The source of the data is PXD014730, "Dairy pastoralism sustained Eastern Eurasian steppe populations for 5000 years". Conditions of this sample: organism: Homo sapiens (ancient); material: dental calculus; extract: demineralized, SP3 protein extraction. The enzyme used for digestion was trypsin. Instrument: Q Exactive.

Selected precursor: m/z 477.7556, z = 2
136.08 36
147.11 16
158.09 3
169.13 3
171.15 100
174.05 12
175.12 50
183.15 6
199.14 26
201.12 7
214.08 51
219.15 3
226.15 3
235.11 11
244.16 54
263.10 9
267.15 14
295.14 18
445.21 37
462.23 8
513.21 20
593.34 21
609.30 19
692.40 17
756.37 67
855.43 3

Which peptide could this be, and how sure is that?
* VVFFW[Dioxidation]PK: 90%

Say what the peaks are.
a2 171.15, y5 756.37, y2 244.16, y3-17 445.21, b2 199.14, internal FFW[Dioxidation] 513.21, y4 609.30, internal FF 295.14, y1 147.11, internal FF-28 267.15, y3 462.23, y2-18 226.15, y6 855.43

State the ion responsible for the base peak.
m/z 171.15 represents a2, namely the first 2 residues (VV), charge 1+, minus CO.